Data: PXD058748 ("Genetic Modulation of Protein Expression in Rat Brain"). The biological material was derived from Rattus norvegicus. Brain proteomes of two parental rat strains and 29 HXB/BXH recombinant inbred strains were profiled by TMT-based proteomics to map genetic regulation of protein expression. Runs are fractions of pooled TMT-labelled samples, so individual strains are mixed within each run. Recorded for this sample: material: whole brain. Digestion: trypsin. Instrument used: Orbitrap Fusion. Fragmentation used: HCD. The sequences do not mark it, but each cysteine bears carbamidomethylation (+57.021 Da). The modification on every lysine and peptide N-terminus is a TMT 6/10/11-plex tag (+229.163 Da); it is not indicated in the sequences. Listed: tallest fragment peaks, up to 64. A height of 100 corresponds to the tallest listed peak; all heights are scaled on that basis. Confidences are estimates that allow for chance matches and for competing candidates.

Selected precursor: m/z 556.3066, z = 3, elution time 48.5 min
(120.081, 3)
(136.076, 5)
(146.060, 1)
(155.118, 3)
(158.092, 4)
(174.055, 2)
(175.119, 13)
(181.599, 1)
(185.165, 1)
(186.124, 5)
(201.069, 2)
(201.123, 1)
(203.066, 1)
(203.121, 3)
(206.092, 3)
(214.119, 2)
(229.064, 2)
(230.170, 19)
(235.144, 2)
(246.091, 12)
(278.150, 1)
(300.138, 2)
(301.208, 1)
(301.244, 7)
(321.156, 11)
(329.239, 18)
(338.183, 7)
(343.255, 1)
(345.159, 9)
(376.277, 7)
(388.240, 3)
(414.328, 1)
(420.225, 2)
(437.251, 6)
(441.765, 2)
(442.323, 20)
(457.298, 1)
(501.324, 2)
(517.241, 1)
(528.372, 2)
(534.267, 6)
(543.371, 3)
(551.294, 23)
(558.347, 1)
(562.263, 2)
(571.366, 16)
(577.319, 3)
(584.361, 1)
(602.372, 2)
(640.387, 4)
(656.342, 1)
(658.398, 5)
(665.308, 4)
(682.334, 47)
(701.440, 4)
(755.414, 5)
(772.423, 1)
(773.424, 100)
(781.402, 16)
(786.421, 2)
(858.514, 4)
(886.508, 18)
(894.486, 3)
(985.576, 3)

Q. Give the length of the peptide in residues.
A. Length: 12 residues.

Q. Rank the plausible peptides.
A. VLESDLVMNVYR (0.99)

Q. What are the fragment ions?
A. b5+ = 773.424; y5+ = 682.334; y4+ = 551.294; b2+ = 442.323; intact tag = 230.170; b1+ = 329.239; b6+ = 886.508; y6+ = 781.402; b3+ = 571.366; y1+ = 175.119; internal-MN = 246.091; y2-NH3+ = 321.156; internal-VMN = 345.159; y2+ = 338.183; a1+ = 301.244; y3+ = 437.251; y4-NH3+ = 534.267; b4+ = 658.398; imm Y = 136.076; internal-NV-CO = 186.124; b5-H2O+ = 755.414; b4-H2O+ = 640.387; a6+ = 858.514; y5-NH3+ = 665.308; y1-NH3+ = 158.092; b7+ = 985.576; a3+ = 543.371; y7+ = 894.486; y3-NH3+ = 420.225; internal-NV = 214.119; internal-SD = 203.066; a2+ = 414.328

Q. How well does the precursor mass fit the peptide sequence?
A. The m/z calculates to 556.3060, so the error is +1.0 ppm.

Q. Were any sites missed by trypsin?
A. No site was missed.

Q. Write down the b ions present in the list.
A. b1, b2, b3, b4, b5, b6 and b7.

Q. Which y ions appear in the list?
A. y1, y2, y3, y4, y5, y6 and y7.